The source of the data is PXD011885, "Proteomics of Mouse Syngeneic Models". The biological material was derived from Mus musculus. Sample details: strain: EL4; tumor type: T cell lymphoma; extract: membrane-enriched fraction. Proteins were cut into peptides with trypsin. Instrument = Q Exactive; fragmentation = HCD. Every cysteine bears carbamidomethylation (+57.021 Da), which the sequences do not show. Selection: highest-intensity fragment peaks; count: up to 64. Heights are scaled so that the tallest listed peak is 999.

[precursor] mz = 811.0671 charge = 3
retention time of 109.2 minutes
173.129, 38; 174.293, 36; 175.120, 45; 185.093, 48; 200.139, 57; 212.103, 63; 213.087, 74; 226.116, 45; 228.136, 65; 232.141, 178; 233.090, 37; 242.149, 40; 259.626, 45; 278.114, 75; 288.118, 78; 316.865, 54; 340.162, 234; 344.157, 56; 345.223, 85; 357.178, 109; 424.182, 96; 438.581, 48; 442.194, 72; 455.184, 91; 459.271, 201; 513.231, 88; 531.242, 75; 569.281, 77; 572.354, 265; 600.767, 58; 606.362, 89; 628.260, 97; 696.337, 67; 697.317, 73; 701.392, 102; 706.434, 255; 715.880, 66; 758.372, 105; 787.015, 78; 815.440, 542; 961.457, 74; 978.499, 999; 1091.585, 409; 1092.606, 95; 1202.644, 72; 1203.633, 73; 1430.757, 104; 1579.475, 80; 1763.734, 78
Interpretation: SAETAANLQDPNQLYNELNLGR
Chance of being right: 99%
Elemental formula: C102H163N31O38; Theoretical neutral mass: 2430.1775 Da; Backbone bonds with an ion: 13 of 21; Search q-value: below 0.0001; Source protein: T-cell surface glycoprotein CD3 zeta chain (Cd247, P24161); Organism: Mus musculus; Neutral mass: 2430.179 Da
Ion assignments: y(1) at 175.12, internal-DP-CO at 185.09, internal-NL-CO at 200.14, internal-PN at 212.10, internal-DP at 213.09, internal-NL at 228.14, y(2) at 232.14, internal-LQ at 242.15, internal-YN at 278.11, b(3) at 288.12, internal-PNQ at 340.16, y(3) at 345.22, internal-LQD at 357.18, b(5)-H2O at 442.19, y(4) at 459.27, b(6)-H2O at 513.23, b(6) at 531.24, y(5) at 572.35, b(7)-NH3 at 628.26, y(6) at 701.39, y(12)²⁺ at 715.88, b(8) at 758.37, y(7) at 815.44, y(8)-NH3 at 961.46, y(8) at 978.50, y(9) at 1091.59, y(12) at 1430.76